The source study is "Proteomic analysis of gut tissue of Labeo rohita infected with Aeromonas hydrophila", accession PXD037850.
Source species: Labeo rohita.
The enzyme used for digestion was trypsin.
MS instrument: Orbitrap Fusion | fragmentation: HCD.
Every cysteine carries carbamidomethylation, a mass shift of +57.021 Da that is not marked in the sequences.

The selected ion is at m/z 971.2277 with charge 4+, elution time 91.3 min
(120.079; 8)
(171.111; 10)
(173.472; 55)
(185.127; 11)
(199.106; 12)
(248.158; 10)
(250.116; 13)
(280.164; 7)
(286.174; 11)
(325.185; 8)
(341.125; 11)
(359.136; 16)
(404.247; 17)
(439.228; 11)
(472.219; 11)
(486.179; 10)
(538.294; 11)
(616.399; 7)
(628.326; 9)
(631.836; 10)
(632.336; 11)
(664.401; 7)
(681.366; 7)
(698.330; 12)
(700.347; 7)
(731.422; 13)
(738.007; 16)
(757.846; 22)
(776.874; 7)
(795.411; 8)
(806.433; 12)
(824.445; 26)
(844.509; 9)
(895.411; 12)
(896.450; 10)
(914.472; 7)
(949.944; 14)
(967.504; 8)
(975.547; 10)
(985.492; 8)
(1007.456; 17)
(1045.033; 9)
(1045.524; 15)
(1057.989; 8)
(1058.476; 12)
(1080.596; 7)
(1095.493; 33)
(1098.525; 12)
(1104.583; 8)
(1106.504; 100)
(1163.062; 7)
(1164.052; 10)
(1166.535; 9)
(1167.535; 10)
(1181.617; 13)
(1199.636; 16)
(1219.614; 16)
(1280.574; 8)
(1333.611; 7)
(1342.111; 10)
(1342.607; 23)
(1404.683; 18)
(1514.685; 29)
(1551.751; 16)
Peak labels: y9 at 1095.493; y10 at 1166.535; y11 at 1280.574; y13 at 1514.685; y13^2+ at 757.846; y17^2+ at 949.944; y18^2+ at 1007.456; y19^2+ at 1057.989; y20^2+ at 1106.504; y20^3+ at 738.007; y24^2+ at 1342.111; b2 at 185.127; b3 at 286.174; b12 at 1199.636; y24-NH3^2+ at 1333.611; b7-H2O at 664.401; b10-H2O at 967.504; int PTC-H2O at 341.125; int PTC at 359.136; int PTCL at 472.219; int PTN[+0.9840]GD at 486.179; y10 isotope at 1167.535; y24^2+ isotope at 1342.607
Assignment: LATPVTVSDTITPTCLPTN[+0.9840]GDVLPHNAPCYVTGWGR, good, 90%
Formula: C170H265N45O55S2; Bonds covered: 11 of 35; Organism: Labeo rohita; Measured neutral mass: 3880.882 Da; Stretches of unproven order: L1-A2, P4-T12, P13-L16, G20-L23, P24-H25, P28-R36